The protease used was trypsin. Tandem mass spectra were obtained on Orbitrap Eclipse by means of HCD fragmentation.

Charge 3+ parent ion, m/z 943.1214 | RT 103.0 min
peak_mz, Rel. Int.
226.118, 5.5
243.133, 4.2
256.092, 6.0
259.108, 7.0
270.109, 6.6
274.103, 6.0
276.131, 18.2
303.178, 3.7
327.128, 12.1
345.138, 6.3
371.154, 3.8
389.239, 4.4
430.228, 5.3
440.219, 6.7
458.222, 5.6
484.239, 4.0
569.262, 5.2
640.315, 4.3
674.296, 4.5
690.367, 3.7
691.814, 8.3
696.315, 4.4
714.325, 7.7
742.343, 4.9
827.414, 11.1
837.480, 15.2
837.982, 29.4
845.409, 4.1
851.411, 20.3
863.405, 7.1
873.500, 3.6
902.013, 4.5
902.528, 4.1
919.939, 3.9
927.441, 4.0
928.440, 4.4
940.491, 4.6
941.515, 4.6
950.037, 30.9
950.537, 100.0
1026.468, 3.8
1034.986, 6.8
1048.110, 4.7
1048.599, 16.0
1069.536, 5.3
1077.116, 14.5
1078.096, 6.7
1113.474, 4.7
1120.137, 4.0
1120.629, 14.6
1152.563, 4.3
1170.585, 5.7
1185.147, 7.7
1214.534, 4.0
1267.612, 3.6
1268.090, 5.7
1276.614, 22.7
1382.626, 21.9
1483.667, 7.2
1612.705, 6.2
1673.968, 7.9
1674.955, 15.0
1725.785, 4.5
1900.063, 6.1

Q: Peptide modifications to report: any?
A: No modifications to list.

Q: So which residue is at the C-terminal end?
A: The residue is arginine (R).

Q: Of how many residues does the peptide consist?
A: Number of residues: 25.

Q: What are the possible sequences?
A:
- FQPGDTLTEILETPATSEQEAEHQR | fairly confident

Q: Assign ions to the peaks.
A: 259.108 (b2-NH3) | 270.109 (int(PGD)) | 276.131 (b2) | 303.178 (y2) | 371.154 (int(PGDT)) | 484.239 (int(PGDTL)) | 640.315 (y5) | 691.814 (y12(2+)) | 742.343 (y13(2+)) | 863.405 (y15(2+)) | 919.939 (y16(2+)) | 1026.468 (y8) | 1034.986 (y18(2+)) | 1113.474 (y9) | 1214.534 (y10) | 1267.612 (y23-H2O(2+)) | 1268.090 (y23-NH3(2+)) | 1276.614 (y23(2+)) | 1382.626 (y12) | 1483.667 (y13) | 1612.705 (y14) | 1725.785 (y15)
Probably co-isolated: GESALESGPVPGAPGGGPVHAVTVVTLLEK (3+), giving 274.103 (b3) | 345.138 (b4) | 389.239 (y3) | 458.222 (b5) | 674.296 (b7) | 927.441 (b10)